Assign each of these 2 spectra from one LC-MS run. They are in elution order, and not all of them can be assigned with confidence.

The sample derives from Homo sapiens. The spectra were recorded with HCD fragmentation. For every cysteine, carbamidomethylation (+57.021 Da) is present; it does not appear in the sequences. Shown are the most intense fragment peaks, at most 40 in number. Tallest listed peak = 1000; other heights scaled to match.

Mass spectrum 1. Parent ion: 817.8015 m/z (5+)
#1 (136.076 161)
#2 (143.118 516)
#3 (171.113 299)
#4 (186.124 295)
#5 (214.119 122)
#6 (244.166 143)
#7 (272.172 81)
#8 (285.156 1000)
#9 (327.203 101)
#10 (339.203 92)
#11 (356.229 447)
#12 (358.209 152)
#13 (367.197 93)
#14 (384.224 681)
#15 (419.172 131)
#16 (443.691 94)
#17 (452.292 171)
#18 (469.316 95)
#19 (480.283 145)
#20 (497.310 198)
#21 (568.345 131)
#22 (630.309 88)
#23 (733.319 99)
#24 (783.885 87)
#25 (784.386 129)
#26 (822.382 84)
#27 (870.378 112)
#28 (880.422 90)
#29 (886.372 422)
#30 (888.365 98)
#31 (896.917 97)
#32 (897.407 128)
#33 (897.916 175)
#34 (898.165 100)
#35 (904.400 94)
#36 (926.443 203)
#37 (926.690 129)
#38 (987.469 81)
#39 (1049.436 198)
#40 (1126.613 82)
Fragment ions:
m/z 285.16: b3
m/z 384.22: b4
m/z 143.12: a2
m/z 356.23: a4
m/z 886.37: y7
m/z 171.11: b2
m/z 186.12: internal NV-CO
m/z 497.31: b5
m/z 1049.44: y8
m/z 136.08: Imm-Y
m/z 358.21: y3
m/z 480.28: b5-NH3
m/z 244.17: y2
m/z 568.35: b6
m/z 214.12: internal NV
m/z 327.20: internal INV
m/z 469.32: a5
m/z 443.69: y7++
m/z 367.20: b4-NH3
m/z 1126.61: b11
Match: GINVLAANVHHPVLGMTGSGIHTPLESFWYHDM(ox)ENPK
Probability correct: 60%
Competing matches: GINVLAANVHHPVLGM(ox)TGSGIHTPLESFWYHDMENPK (25%)
Too few site-determining ions to place the modification firmly.

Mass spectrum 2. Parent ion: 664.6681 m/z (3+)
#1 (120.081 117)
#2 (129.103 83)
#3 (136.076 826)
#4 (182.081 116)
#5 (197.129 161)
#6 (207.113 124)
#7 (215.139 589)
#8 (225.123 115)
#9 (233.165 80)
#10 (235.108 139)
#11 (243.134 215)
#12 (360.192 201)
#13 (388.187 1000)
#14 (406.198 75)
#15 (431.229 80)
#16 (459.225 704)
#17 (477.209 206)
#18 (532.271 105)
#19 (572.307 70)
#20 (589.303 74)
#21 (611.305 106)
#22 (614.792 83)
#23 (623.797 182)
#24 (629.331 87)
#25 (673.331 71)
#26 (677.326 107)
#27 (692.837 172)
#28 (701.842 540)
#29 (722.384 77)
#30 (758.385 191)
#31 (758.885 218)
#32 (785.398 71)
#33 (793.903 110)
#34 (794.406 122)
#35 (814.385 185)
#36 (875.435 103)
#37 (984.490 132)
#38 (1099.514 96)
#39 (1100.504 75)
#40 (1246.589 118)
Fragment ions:
m/z 388.19: b3-H2O
m/z 136.08: Imm-Y
m/z 459.23: b4-H2O
m/z 215.14: a2
m/z 701.84: y13++
m/z 243.13: b2
m/z 477.21: y4
m/z 814.39: y7
m/z 623.80: y11++
m/z 692.84: y13-H2O++
m/z 235.11: internal YA
m/z 984.49: y9
m/z 207.11: internal YA-CO
m/z 794.41: y15++ 13C
m/z 1246.59: y11
m/z 120.08: Imm-F
m/z 182.08: y1
m/z 225.12: b2-H2O
m/z 793.90: y15++
m/z 677.33: y6
m/z 875.44: y16++
m/z 1099.51: y10
m/z 629.33: b6-H2O
m/z 614.79: y11-H2O++
m/z 406.20: b3
m/z 673.33: y12++
m/z 572.31: b5-H2O
Match: ELYALGVFDGLHTVHGTY
Probability correct: 99%